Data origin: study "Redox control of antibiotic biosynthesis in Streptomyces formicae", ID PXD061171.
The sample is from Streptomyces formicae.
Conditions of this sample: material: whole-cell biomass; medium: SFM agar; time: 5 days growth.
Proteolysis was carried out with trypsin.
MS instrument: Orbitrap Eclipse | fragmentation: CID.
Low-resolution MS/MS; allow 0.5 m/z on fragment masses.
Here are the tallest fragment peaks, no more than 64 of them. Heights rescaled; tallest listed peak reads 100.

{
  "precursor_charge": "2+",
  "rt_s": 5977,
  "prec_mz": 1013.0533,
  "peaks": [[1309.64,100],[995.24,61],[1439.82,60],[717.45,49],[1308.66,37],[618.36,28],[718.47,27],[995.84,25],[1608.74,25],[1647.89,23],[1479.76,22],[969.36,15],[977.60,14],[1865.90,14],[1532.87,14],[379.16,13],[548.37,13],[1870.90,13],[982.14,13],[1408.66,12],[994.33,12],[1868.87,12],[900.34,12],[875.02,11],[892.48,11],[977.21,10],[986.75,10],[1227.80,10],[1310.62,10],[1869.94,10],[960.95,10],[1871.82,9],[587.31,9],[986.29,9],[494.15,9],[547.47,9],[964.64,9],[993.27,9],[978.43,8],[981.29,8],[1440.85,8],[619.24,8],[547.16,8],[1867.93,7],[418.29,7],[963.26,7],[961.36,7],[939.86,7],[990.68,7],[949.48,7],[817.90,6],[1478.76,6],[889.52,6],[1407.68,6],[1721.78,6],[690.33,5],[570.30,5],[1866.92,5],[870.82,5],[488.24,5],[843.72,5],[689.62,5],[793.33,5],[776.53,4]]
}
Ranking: {"[TMTpro]-LEAVPAYALLADDGFR": 0.99}
PTMs: a TMTpro tag on the N-terminus
Molecular formula: C87[13C]7H146N20[15N]2O27
Calculated monoisotopic mass: 2024.0903 Da
Precursor mass error: +0.8 ppm
Backbone bonds with an ion: 8 of 15
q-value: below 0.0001
Taxon: Streptomyces formicae
Measured neutral mass: 2024.092 Da
Order taken from the database: P5-Y7, A8-L9, L10-D12, G14-R16
Interpreted peaks: 717.45 b4; 1308.66 y12; 618.36 b3; 718.47 b4+i; 977.60 y9; 379.16 y3; 494.15 y4; 547.47 b2; 978.43 y9+i; 619.24 b3+i; 418.29 b1; 1478.76 y14; 889.52 y8-NH3; 1407.68 y13; 793.33 y7